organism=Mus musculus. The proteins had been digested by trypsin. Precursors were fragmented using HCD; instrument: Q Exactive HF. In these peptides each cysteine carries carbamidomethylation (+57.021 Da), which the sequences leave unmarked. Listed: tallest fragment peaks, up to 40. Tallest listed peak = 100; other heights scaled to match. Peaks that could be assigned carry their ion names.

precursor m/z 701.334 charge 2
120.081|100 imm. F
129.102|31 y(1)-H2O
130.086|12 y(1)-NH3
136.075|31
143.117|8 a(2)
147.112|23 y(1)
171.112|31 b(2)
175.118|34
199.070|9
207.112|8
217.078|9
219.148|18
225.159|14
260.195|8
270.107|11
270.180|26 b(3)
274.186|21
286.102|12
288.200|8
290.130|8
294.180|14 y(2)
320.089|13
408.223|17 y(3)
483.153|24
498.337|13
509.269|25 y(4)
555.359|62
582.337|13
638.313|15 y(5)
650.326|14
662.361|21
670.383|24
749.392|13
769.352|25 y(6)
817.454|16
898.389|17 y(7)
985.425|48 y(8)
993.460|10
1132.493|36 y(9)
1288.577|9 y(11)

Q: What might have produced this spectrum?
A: LGVFSEMETNFK (very strong)